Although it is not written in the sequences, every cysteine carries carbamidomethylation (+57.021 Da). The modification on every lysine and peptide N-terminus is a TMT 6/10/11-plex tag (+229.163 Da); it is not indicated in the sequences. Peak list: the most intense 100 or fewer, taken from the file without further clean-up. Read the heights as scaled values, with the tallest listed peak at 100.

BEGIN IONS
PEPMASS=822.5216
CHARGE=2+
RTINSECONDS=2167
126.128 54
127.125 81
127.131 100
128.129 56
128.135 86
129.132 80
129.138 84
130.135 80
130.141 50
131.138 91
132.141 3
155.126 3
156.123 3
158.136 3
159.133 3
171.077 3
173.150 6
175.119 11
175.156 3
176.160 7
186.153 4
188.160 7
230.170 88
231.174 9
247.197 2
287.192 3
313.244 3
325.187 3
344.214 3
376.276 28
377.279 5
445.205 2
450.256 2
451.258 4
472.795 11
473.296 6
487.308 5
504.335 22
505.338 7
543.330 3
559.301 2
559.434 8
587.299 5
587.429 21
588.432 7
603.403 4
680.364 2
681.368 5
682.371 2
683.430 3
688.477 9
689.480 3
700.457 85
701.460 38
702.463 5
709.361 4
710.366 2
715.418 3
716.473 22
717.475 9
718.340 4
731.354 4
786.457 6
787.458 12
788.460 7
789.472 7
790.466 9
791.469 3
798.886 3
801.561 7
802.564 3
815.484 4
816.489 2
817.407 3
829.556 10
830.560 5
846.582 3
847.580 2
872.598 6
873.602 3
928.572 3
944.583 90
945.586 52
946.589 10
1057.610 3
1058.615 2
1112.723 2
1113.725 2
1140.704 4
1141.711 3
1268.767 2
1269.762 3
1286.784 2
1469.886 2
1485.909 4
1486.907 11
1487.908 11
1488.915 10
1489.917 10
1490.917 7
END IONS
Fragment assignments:
| m/z | ion |
|---|---|
| 376.276 | y1 |
| 700.457 | y4 |
| 815.484 | y5 |
| 928.572 | y6 |
| 716.473 | b2 |
| 829.556 | b3 |
| 944.583 | b4 |
| 472.795 | b4++ |
| 1268.767 | b7 |
| 683.430 | y4-NH3 |
| 688.477 | a2 |
| 801.561 | a3 |
| 325.187 | int. NLP |
| 230.170 | tag ion |
| 126.128 | tag reporter |
| 127.125 | tag reporter |
| 127.131 | tag reporter |
| 128.129 | tag reporter |
| 128.135 | tag reporter |
| 129.132 | tag reporter |
| 129.138 | tag reporter |
| 130.135 | tag reporter |
| 130.141 | tag reporter |
| 131.138 | tag reporter |
| 132.141 | tag reporter 13C |
| 231.174 | tag ion 13C |
| 377.279 | y1 13C |
| 473.296 | b4++ 13C |
| 689.480 | a2 13C |
| 701.460 | y4 13C |
| 702.463 | y4 13C2 |
| 717.475 | b2 13C |
| 802.564 | a3 13C |
| 816.489 | y5 13C |
| 830.560 | b3 13C |
| 945.586 | b4 13C |
| 946.589 | b4 13C2 |
Likeliest peptide: EKLDNLPK (50%) or KELDNLPK (15%) or other (35%)
Neutral mass: 1643.029 Da

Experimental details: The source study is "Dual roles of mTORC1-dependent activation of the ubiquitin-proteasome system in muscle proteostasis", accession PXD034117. The sample material stems from Mus musculus. Sample details: material: skeletal muscle. The digestion used trypsin. The experiment used Q Exactive HF as its mass spectrometer.